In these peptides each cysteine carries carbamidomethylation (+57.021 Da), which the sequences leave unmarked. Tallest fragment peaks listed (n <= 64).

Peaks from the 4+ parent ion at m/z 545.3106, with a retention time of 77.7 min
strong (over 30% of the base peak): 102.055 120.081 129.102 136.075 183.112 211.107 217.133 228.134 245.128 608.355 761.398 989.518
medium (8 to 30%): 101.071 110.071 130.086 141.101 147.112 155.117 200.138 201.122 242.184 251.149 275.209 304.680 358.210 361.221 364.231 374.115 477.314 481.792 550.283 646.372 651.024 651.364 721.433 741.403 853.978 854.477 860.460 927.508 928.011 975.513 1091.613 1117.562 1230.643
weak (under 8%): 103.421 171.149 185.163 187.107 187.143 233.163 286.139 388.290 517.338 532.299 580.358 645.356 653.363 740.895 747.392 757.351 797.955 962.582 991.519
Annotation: 147.112 y1 | 275.209 y2 | 388.290 y3 | 517.338 y4 | 646.372 y5 | 761.398 y6 | 860.460 y7 | 989.518 y8 | 1117.562 y9 | 1230.643 y10 | 740.895 y12++ | 853.978 y14++ | 927.508 y15++ | 651.024 y16+++ | 228.134 b2 | 129.102 y1-H2O | 130.086 y1-NH3 | 550.283 y9-H2O++ | 211.107 b2-NH3 | 651.364 b11-NH3++ | 200.138 a2 | 217.133 int PF-CO | 242.184 int IK | 245.128 int PF | 251.149 int LH | 358.210 int PFI | 364.231 int ILH | 374.115 int DEE | 477.314 int ILHI | 608.355 int PFILH | 721.433 int PFILHI | 101.071 Imm-Q | 102.055 Imm-E | 110.071 Imm-H | 120.081 Imm-F | 741.403 y12++ isotope | 854.477 y14++ isotope | 928.011 y15++ isotope
Best hit: INPFILHILQEVDEEIKK (confidence 99%)
Matched intensity: 75%

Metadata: organism=Homo sapiens. Cleavage enzyme: trypsin. MS/MS fragmentation: HCD.